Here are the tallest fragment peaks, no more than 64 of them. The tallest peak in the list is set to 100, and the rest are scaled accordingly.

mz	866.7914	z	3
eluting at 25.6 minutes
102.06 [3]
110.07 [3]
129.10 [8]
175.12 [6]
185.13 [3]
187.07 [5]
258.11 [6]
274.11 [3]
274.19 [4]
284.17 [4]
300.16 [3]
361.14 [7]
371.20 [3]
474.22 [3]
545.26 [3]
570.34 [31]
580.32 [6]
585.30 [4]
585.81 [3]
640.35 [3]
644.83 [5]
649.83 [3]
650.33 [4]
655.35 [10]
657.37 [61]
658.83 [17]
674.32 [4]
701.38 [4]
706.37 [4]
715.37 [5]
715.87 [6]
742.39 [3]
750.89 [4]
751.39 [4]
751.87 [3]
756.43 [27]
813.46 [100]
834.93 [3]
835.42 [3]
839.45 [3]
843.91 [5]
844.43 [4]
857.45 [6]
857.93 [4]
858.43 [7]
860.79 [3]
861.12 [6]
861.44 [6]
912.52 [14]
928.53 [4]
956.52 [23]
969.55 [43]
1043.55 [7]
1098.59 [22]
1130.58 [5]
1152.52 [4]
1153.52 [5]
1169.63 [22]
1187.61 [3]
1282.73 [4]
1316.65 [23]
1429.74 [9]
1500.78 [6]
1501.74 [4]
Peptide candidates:
  LDRNGVTTVSSGEIAEGVGVSPAQVR (0.99)
Modified residues: none
Formula: C108H184N34O40
Theoretical neutral mass: 2597.3409 Da
Precursor error: +4.4 ppm
Share of listed intensity explained: 85%
Cleavages seen: 17 of 25
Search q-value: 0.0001
From protein: Redox-sensing transcriptional repressor Rex (rex, A0A1M6L7M0)
Measured neutral mass: 2597.352 Da
Order taken from the database: L1-V6, P22-Q24
Fragment annotation:
102.06 [3] E immonium
110.07 [3] ?
129.10 [8] ?
175.12 [6] y1
185.13 [3] internal-IA
187.07 [5] internal-GE
258.11 [6] internal-AEG
274.11 [3] internal-SGE
274.19 [4] y2
284.17 [4] ?
300.16 [3] internal-GEI
361.14 [7] internal-SSGE
371.20 [3] internal-GEIA
474.22 [3] ?
545.26 [3] ?
570.34 [31] y5
580.32 [6] ?
585.30 [4] b12-H2O++
585.81 [3] ?
640.35 [3] y6-NH3
644.83 [5] ?
649.83 [3] b13-H2O++
650.33 [4] b13-H2O++ iso1
655.35 [10] b6
657.37 [61] y6
658.83 [17] b13++
674.32 [4] ?
701.38 [4] ?
706.37 [4] y14++
715.37 [5] b14++
715.87 [6] b14++ iso1
742.39 [3] b15-NH3++
750.89 [4] b15++
751.39 [4] ?
751.87 [3] ?
756.43 [27] y7
813.46 [100] y8
834.93 [3] ?
835.42 [3] b17-NH3++
839.45 [3] b8-H2O
843.91 [5] b17++
844.43 [4] ?
857.45 [6] b8
857.93 [4] ?
858.43 [7] ?
860.79 [3] precursor-H2O+++
861.12 [6] precursor-NH3+++
861.44 [6] ?
912.52 [14] y9
928.53 [4] ?
956.52 [23] b9
969.55 [43] y10
1043.55 [7] b10
1098.59 [22] y11
1130.58 [5] b11
1152.52 [4] ?
1153.52 [5] ?
1169.63 [22] y12
1187.61 [3] b12
1282.73 [4] y13
1316.65 [23] b13
1429.74 [9] b14
1500.78 [6] b15
1501.74 [4] ?

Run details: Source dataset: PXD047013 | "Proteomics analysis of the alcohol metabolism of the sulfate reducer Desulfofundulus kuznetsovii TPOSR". Sample origin: Desulfofundulus sp. TPOSR. The study asks which enzymes a newly isolated thermophilic sulfate reducer uses to oxidise methanol, since its methyl transferase operon is incomplete. Cells were grown with sulfate and methanol, ethanol or lactate as electron donor, in medium with or without cobalt and vitamin B12, and whole-cell proteomes were compared by label-free quantification. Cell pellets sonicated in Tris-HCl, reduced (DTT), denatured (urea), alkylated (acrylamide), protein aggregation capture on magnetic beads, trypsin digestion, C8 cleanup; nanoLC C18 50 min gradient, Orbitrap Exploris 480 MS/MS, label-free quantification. Experimental condition: strain: TPOSR (DSM 110707); genome: GCF_011393055.1; material: cells; treatment: lactate (20 mM) as electron donor; time: mid-exponential phase. Cleaved with trypsin. Fragmentation by HCD; spectra measured on Orbitrap Exploris 480.